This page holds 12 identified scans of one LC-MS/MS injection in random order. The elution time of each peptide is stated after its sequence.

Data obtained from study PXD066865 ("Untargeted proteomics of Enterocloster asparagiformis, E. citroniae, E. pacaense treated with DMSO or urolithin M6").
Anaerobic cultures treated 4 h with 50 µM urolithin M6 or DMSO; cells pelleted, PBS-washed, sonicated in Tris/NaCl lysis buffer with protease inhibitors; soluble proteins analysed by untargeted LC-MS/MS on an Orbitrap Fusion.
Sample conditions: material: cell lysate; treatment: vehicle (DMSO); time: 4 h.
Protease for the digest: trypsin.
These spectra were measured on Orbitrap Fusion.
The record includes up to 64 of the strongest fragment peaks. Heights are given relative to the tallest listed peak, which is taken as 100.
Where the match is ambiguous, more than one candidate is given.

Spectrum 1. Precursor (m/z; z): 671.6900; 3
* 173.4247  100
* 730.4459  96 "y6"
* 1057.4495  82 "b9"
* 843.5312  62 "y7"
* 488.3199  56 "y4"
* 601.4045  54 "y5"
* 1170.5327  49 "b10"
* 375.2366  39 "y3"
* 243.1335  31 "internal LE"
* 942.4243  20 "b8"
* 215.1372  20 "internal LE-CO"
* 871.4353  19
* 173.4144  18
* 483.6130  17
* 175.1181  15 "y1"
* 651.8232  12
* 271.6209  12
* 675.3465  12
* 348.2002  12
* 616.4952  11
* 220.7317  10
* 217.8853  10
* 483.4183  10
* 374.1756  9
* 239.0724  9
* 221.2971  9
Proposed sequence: ATDKFYTDDILELLSIR [99%]
Retention time: 147.3 min

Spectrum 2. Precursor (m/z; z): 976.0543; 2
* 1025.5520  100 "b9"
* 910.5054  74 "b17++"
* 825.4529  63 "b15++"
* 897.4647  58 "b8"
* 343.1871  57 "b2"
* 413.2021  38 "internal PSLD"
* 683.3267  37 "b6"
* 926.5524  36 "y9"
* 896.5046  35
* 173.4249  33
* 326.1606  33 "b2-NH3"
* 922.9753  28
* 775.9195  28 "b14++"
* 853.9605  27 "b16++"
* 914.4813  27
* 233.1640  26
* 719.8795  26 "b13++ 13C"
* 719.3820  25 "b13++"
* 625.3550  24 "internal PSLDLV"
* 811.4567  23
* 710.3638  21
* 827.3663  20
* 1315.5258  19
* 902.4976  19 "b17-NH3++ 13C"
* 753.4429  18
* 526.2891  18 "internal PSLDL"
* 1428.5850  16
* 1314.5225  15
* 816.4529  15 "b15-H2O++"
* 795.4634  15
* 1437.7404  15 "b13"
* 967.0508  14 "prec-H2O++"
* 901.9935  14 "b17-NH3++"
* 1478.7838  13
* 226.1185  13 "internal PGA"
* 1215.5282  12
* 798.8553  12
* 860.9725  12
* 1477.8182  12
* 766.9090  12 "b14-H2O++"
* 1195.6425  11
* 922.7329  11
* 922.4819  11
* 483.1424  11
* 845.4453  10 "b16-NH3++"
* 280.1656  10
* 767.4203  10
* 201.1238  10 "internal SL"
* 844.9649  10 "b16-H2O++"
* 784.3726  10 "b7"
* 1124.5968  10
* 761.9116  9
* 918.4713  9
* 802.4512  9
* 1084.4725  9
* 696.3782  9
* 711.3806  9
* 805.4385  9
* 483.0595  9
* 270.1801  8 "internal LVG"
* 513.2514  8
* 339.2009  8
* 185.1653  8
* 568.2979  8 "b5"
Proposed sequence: WRPGADTLKPSLDLVGLI [99%]
Retention time: 134.3 min

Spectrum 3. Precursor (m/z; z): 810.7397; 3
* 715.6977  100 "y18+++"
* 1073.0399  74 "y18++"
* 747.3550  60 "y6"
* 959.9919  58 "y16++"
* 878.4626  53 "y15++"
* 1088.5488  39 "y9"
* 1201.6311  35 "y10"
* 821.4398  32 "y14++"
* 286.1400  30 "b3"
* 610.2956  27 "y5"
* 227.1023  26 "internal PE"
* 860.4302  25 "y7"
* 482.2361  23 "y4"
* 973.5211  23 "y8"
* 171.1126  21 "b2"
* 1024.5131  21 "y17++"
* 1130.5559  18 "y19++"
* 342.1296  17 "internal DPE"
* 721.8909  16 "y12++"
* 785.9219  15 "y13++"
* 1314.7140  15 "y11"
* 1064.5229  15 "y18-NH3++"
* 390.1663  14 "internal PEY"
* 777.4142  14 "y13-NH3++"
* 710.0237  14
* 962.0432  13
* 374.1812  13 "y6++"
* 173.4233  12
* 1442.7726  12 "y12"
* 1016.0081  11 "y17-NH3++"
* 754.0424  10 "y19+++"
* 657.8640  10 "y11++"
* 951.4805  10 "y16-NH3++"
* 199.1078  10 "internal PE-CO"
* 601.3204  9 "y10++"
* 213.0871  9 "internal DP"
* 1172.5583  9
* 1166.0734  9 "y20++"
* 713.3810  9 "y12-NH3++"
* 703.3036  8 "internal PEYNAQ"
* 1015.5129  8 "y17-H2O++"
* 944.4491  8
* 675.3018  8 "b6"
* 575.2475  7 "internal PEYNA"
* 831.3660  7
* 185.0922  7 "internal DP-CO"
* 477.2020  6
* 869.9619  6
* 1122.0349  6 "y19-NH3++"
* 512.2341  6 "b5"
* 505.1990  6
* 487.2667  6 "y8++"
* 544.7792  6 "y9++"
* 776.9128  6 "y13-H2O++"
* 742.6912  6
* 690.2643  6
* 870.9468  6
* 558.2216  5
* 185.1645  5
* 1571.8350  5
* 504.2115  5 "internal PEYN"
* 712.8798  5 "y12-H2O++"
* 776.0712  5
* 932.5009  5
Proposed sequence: VADPEYNAQQIIDLIHQGYSR [99%]
Retention time: 130.2 min

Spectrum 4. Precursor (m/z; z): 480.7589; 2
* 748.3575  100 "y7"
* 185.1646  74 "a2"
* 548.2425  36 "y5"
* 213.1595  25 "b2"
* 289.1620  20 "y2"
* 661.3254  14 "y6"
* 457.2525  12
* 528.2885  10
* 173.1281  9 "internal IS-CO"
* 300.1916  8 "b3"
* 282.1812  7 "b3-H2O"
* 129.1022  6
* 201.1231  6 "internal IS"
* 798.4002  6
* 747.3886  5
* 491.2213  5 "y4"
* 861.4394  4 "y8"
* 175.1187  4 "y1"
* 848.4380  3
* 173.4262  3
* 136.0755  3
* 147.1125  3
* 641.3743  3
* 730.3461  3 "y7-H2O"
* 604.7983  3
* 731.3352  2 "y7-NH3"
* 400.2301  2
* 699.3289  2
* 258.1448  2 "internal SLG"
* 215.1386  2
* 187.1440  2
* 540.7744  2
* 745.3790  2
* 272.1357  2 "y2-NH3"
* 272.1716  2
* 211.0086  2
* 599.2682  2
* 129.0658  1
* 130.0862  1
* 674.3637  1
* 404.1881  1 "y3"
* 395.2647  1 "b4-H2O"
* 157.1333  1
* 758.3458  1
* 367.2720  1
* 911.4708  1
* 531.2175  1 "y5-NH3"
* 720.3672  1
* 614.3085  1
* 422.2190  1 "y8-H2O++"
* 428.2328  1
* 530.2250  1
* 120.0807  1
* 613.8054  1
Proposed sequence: VISLGSDNR [99%]
Retention time: 53.8 min

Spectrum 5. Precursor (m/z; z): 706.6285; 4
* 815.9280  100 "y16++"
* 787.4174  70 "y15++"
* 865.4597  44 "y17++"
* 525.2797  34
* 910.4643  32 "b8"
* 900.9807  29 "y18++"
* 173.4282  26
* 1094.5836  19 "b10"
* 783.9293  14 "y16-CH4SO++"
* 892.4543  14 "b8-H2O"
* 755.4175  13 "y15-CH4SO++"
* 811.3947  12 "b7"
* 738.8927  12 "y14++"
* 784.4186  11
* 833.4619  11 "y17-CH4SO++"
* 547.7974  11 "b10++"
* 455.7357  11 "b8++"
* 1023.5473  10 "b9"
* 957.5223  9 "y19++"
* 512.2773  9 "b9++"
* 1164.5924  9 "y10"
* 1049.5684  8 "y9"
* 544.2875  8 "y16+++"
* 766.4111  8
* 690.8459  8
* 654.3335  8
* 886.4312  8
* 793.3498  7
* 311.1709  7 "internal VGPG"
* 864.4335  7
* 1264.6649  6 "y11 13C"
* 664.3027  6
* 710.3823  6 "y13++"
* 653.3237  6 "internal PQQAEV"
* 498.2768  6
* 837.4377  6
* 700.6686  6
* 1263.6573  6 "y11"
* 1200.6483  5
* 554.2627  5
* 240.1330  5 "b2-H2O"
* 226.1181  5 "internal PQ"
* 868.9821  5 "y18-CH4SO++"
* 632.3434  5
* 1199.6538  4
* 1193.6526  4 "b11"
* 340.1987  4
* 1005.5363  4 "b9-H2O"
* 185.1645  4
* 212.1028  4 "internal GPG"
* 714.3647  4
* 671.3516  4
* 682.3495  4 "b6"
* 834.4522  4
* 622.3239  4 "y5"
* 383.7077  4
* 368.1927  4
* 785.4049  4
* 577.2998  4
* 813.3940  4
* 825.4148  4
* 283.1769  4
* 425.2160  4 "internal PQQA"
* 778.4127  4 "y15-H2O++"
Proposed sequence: EKPQQAEVIAVGPGGVVDGKEITM[Oxidation]QVK [99%]
Retention time: 85.6 min

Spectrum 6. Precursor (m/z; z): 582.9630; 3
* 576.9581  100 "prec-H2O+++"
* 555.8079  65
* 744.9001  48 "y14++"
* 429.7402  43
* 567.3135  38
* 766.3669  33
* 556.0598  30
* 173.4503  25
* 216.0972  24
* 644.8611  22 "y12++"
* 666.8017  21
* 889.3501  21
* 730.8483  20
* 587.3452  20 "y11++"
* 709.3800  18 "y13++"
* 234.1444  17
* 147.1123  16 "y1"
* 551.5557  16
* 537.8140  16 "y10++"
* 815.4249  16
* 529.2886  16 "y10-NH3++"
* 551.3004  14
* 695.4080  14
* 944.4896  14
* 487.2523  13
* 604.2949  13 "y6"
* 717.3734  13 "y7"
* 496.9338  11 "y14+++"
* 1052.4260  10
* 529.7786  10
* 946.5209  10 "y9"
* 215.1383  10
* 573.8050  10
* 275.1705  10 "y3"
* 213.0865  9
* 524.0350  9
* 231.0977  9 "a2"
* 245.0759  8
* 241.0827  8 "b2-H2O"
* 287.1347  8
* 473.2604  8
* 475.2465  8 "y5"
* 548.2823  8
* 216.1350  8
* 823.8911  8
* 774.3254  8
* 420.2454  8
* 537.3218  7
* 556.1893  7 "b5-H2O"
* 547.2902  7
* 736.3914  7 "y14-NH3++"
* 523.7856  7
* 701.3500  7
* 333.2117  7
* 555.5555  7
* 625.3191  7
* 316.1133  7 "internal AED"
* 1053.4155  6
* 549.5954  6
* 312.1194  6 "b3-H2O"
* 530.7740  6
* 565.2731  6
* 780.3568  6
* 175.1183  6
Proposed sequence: EEAEDVKTKLEAEGAK [99%]
Retention time: 56.0 min

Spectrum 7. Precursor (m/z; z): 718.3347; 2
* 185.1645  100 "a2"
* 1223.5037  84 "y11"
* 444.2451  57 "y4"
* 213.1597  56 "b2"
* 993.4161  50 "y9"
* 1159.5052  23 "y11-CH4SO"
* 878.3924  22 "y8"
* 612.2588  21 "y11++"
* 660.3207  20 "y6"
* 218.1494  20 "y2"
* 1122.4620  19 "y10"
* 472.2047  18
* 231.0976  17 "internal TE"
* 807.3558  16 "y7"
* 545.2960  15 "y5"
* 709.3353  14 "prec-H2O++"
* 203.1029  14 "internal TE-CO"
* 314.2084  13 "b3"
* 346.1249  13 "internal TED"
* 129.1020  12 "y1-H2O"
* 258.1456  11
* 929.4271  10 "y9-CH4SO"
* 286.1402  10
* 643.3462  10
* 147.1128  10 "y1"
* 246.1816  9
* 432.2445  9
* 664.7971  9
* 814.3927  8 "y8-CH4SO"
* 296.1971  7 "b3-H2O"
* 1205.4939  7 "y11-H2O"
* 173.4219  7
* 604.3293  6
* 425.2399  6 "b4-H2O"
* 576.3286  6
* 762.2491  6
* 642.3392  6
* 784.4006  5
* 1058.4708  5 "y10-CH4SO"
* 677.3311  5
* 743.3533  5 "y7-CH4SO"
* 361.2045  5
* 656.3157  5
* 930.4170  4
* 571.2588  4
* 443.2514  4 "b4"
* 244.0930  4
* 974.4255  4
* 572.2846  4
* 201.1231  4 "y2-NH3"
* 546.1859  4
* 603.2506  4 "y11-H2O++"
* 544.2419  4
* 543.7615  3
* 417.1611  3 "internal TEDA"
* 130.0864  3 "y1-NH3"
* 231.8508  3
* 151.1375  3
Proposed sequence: IVTEDAM[Oxidation]DTPEAK [99%]
Retention time: 48.6 min

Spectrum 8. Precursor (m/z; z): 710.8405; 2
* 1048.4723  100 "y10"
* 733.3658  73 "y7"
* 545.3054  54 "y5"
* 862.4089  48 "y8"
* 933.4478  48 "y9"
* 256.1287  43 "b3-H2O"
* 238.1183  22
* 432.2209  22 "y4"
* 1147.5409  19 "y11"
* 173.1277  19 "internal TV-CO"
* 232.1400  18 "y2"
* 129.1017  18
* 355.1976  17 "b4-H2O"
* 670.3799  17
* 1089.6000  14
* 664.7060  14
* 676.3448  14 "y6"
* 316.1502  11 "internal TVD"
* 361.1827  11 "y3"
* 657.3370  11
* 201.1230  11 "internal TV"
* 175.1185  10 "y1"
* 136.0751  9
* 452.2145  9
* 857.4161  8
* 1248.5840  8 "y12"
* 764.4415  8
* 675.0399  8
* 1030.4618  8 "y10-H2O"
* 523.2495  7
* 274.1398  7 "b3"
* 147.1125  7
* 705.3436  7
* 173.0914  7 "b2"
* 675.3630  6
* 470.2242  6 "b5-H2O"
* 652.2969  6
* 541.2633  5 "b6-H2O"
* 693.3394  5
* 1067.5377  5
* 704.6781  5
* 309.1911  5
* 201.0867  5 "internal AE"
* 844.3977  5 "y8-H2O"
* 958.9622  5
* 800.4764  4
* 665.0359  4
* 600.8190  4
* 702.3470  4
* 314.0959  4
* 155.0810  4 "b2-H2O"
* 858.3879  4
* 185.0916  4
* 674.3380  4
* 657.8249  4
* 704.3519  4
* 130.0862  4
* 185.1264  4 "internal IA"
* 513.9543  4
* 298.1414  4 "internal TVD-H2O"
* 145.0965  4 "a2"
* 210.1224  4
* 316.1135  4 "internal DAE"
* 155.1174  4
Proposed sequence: ATTVDAEGMIAEGR [99%]
Retention time: 77.4 min

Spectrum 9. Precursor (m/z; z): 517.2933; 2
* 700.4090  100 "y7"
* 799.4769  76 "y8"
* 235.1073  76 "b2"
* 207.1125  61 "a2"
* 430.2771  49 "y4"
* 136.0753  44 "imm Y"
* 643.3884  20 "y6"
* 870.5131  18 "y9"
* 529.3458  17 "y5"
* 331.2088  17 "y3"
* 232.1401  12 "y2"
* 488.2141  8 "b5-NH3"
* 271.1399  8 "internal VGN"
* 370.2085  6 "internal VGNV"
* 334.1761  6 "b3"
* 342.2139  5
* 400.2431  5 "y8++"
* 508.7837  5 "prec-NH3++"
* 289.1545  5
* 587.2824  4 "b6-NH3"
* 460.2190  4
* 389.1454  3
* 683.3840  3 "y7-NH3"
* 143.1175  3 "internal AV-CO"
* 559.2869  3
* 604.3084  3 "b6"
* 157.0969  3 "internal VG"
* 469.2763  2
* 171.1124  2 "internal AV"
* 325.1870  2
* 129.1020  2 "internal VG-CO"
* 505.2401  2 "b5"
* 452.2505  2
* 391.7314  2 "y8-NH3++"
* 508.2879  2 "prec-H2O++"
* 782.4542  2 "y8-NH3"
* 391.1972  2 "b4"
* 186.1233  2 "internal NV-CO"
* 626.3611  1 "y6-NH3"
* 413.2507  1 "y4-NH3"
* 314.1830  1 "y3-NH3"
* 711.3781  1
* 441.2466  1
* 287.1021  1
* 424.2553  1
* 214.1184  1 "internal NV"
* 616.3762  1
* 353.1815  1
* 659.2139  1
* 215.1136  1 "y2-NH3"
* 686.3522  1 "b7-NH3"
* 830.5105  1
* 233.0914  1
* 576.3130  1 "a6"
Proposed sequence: YAVGNVVVGR [99%]
Retention time: 73.0 min

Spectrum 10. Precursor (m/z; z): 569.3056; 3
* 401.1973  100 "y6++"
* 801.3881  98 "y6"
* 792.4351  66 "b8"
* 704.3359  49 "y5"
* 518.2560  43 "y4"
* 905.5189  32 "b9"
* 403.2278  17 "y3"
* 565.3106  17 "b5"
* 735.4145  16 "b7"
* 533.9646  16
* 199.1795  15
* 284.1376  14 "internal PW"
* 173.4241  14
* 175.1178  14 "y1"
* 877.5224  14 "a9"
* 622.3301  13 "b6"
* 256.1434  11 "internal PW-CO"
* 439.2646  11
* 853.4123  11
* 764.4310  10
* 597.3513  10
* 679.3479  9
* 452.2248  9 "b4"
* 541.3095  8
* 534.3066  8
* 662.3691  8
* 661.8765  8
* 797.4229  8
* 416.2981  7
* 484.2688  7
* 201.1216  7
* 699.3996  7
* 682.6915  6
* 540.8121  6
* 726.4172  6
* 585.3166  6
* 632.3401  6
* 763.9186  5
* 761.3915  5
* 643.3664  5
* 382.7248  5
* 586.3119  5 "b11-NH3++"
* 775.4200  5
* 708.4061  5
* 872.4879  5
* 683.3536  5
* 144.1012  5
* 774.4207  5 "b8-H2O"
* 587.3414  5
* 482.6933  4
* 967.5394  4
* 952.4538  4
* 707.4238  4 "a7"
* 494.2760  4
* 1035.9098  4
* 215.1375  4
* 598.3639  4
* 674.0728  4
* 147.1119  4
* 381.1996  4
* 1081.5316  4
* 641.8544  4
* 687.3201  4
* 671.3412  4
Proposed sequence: LNSHIGIGIPWDLDR [99%]
Retention time: 114.9 min

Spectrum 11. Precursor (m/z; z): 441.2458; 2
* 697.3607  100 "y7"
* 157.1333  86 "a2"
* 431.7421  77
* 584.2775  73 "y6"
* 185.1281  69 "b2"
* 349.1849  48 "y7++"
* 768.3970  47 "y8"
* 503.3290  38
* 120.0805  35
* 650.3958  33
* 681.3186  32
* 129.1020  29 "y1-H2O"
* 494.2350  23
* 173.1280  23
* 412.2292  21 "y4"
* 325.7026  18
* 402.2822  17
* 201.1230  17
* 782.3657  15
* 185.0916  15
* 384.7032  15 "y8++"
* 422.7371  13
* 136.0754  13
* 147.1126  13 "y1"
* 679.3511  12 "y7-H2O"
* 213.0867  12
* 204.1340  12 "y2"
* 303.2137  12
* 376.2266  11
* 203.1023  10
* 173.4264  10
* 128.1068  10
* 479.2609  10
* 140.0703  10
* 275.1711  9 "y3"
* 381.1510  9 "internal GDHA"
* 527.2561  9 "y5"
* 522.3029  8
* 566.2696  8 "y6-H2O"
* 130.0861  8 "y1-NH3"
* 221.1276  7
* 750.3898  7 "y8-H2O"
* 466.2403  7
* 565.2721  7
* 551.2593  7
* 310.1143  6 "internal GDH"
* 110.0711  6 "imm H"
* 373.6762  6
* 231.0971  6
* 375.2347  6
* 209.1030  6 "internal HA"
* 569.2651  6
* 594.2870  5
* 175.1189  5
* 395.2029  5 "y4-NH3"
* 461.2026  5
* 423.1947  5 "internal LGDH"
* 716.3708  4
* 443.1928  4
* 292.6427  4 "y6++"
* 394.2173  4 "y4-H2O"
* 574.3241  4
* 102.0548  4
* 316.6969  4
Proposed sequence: LALGDHAGK [99%]
Retention time: 35.2 min

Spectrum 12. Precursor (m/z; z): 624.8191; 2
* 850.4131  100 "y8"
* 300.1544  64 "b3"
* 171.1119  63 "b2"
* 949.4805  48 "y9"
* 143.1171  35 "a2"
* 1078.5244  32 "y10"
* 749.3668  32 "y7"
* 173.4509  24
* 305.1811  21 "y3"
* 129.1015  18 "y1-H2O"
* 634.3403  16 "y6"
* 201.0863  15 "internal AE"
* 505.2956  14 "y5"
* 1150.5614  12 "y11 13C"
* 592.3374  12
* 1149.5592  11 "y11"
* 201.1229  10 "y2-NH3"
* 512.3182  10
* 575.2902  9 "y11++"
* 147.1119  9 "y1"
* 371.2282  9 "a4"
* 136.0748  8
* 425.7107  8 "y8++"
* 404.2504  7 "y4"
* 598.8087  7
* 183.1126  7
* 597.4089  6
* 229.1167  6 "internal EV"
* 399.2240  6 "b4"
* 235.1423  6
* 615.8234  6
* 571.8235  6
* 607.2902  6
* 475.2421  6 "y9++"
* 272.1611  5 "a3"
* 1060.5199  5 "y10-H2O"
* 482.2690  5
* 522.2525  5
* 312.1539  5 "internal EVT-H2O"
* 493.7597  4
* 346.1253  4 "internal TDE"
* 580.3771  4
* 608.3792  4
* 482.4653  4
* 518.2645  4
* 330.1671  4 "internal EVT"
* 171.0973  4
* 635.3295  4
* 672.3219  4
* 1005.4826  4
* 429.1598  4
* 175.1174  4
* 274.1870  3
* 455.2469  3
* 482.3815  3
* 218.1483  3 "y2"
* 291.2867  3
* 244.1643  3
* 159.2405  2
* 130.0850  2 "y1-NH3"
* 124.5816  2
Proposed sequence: VAEVTDETVSAK [99%]
Retention time: 50.5 min